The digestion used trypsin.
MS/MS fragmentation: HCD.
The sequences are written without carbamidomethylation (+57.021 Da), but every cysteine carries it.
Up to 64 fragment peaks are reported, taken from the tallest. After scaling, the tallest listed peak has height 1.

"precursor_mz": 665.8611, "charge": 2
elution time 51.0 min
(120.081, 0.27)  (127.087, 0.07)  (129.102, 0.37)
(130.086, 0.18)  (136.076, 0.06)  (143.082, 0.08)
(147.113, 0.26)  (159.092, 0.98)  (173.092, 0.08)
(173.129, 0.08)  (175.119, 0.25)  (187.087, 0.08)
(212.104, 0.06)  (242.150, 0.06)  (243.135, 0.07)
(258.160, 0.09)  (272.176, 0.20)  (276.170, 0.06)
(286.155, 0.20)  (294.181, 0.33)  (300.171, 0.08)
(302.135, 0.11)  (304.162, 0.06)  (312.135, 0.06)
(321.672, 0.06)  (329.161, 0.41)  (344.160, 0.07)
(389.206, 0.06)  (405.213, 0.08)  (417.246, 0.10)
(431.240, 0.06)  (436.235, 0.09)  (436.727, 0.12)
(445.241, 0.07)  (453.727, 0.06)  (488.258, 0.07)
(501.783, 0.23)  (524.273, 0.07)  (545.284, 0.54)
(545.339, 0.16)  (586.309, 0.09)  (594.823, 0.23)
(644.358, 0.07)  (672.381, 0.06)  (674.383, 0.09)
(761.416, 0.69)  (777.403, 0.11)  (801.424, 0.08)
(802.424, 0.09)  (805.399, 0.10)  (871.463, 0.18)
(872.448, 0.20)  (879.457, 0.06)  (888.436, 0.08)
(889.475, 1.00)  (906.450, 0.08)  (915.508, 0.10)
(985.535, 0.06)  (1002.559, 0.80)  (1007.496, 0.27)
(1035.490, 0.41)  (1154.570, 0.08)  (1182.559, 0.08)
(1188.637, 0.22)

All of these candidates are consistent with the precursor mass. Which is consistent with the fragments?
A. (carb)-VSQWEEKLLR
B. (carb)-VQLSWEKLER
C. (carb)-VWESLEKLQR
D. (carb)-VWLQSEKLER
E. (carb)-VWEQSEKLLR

(carb)-VWLQSEKLER, option D. How many b and y ions does each candidate match? 4 for A, 8 for B, 7 for C, 14 for D and 7 for E.

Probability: 99%
Fragment matches: 143.082: b1; 159.092: imm. W; 175.119: y1; 242.150: internal-LQ; 243.135: internal-LE; 272.176: internal-WL-CO; 300.171: internal-WL; 304.162: y2; 329.161: b2; 417.246: y3; 436.235: y7-H2O^2; 436.727: y7-NH3^2; 445.241: y7^2; 501.783: y8^2; 545.339: y4; 586.309: y9-NH3^2; 594.823: y9^2; 674.383: y5; 761.416: y6; 871.463: y7-H2O; 872.448: y7-NH3; 889.475: y7; 985.535: y8-NH3; 1002.559: y8; 1188.637: y9